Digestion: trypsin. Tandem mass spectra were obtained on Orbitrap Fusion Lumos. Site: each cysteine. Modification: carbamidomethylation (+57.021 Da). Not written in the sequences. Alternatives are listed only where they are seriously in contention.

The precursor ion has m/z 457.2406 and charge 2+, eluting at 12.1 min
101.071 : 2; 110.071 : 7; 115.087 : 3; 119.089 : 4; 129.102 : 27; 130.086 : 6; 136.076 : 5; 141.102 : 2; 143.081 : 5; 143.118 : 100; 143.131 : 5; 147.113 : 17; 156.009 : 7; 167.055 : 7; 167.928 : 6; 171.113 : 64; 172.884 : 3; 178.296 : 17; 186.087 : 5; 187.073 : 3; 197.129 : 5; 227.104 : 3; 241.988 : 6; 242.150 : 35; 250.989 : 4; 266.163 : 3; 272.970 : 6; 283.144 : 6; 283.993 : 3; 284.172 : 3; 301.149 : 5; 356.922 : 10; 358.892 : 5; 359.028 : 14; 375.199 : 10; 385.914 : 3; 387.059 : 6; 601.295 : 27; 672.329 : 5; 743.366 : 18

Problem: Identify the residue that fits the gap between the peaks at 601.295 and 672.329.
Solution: The gap comes to 71.034. The residue that fits is alanine (A), residue mass 71.037.

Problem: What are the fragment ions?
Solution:
ion	m/z
y1 +K	147.113
y4 +GGN	375.199
y6 +PE	601.295
y6(2+)	301.149
y7 +A	672.329
y8 +A	743.366
b2 +AV	171.113
b3 +A	242.150
y1-H2O	129.102
y1-NH3	130.086
a2	143.118
int AA-CO	115.087
int AA	143.081
int EG	187.073
int PE	227.104

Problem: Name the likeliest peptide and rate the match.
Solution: AVAAPEGGNK (confidence 0.98)

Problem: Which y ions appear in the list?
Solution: y1, y4, y6, y7 and y8.

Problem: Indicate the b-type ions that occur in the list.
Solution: b2 and b3.

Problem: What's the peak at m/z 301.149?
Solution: That peak, m/z 301.149, is y6(2+): the last 6 residues (PEGGNK), charge 2+.